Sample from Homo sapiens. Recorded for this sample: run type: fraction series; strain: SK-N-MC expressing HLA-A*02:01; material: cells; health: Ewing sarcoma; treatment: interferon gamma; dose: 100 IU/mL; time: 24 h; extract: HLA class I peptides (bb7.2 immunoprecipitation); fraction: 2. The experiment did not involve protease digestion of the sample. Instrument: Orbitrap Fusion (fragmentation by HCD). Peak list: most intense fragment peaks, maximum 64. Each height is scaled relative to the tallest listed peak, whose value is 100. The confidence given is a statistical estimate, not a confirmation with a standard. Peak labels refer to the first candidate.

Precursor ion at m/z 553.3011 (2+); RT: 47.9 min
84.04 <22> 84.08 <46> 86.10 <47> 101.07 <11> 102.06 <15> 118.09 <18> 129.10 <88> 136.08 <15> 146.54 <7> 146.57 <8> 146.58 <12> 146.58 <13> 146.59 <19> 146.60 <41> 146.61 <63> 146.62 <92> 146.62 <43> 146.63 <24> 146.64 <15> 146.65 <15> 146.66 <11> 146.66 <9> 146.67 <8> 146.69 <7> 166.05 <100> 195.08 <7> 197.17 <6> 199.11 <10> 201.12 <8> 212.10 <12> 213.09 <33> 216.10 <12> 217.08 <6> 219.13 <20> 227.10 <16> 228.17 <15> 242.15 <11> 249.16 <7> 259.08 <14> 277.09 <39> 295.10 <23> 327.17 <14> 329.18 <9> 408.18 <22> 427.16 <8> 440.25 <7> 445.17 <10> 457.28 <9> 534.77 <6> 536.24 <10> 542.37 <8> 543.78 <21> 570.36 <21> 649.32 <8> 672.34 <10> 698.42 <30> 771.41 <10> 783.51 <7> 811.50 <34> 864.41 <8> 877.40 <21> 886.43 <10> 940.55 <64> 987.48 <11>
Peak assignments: y1 +M(+15.99) = 166.05, y2 +E = 295.10, y3 +L = 408.18, y4 +Q = 536.24, y5 +L = 649.32, y7 +SQ = 864.41, b4 = 457.28, b5 +L = 570.36, b6 +Q = 698.42, b7 +L = 811.50, b8 +E = 940.55, y2-H2O = 277.09, b4-NH3 = 440.25, a5 = 542.37, a7 = 783.51, internal LSQ = 329.18, E-H2O immonium = 84.04, K-NH3 immonium = 84.08, L/I immonium = 86.10, Q immonium = 101.07, E immonium = 102.06
Candidate peptides:
- KLSQLQLEM(+15.99): 99%
Mods: oxidation on M9 | Precursor mass error: +2.5 ppm | Taxon: Homo sapiens